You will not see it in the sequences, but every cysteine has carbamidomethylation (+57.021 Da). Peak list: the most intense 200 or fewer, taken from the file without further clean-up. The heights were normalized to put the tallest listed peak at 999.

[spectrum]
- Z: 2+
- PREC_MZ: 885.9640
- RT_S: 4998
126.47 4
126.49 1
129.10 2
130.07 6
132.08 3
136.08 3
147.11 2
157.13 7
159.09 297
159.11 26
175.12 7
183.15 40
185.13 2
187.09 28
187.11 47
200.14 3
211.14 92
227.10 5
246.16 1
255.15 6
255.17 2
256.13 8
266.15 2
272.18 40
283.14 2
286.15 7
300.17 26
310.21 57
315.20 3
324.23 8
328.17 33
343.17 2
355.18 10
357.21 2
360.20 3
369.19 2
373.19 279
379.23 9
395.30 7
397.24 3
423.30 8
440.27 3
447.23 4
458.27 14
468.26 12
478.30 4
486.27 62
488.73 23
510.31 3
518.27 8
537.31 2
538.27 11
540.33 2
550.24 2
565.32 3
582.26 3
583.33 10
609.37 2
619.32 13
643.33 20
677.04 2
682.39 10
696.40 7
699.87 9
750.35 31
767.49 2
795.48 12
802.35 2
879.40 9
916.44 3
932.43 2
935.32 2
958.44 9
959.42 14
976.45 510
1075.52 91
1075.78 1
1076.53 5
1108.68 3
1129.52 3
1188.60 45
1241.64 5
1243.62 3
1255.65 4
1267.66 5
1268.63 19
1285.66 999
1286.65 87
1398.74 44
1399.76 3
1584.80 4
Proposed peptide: SVWLPIVPEMTASNAR
Estimated confidence: confident, 99%
Modifications: none
Monoisotopic mass: 1769.9134 Da
Intensity explained: 91%
Backbone bonds with an ion: 14 of 15
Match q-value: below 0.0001
Source protein: Thioredoxin domain-containing protein (SMACR_01003, A0A8S8ZHF7)
Position in protein: 528-543
Species: Sordaria macrospora
Measured neutral mass: 1769.913 Da
Stretches of unproven order: S1-V2
Peak assignments: 159.09 Imm-W; 159.11 a2; 175.12 y1; 183.15 internal LP-28; 187.11 b2; 211.14 internal LP; 227.10 internal PE; 246.16 y2; 272.18 internal WL-28; 286.15 internal VW; 300.17 internal WL; 310.21 internal PIV; 324.23 internal LPI; 343.17 y3-17; 355.18 b3-18; 360.20 y3; 373.19 b3; 423.30 internal LPIV; 447.23 y4; 458.27 a4; 468.26 b4-18; 486.27 b4; 488.73 y9^2; 510.31 internal WLPI; 518.27 y5; 538.27 y10^2; 565.32 b5-18; 583.33 b5; 619.32 y6; 643.33 y12^2; 696.40 b6; 699.87 y13^2; 750.35 y7; 795.48 b7; 879.40 y8; 958.44 y9-18; 959.42 y9-17; 976.45 y9; 1075.52 y10; 1188.60 y11; 1267.66 y12-18; 1268.63 y12-17; 1285.66 y12; 1398.74 y13; 1584.80 y14

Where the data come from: The sample was taken from Sordaria macrospora. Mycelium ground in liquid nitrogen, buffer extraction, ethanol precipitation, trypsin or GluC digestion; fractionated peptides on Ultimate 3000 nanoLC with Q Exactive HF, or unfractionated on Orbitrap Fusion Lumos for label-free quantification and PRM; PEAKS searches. The sample: strain: R19027 (wild type); genotype: wild type; genome: PRJNA391581; material: mycelium; time: 7 days; medium: BMM liquid medium; method: trypsin digestion, pH 8. Protein digestion was performed with trypsin.